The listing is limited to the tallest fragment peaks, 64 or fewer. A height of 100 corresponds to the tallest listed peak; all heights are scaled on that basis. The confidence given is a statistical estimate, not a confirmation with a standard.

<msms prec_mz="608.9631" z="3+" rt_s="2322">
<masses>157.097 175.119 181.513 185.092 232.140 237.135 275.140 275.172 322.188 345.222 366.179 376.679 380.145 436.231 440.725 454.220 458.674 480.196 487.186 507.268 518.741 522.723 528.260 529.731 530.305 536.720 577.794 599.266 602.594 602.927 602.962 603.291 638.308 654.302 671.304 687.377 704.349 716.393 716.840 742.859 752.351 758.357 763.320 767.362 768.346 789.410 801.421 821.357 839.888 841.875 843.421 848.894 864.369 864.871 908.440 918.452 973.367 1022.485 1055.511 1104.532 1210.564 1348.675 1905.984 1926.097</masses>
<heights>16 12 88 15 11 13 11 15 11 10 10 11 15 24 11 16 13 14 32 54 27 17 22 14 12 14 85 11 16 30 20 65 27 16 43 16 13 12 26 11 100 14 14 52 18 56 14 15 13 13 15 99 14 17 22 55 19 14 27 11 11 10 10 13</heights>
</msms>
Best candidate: KYTYDVHESVEELGR
Confidence in the match: secure, 99%
Precursor mass error: -0.8 ppm
Explained intensity: 45%
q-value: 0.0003
Organism: Chlamydomonas reinhardtii
Measured neutral mass: 1823.867 Da
Order taken from the database: Y4-D5, S9-E12
Matched peaks:
mz,ion
175.119,y1
232.140,y2
237.135,internal-VH
275.140,b2-NH3
345.222,y3
366.179,internal-VHE
380.145,internal-TYD
454.220,b7^2
518.741,b8^2
528.260,y9^2
577.794,y10^2
602.962,precursor-H2O^3
603.291,precursor-NH3^3
671.304,b5
716.840,y12^2
758.357,y13-H2O^2
767.362,y13^2
789.410,y7
839.888,y14-H2O^2
848.894,y14^2
918.452,y8
1055.511,y9

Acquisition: Sample species: Chlamydomonas reinhardtii. Protease: trypsin. Instrument of acquisition: Orbitrap Eclipse.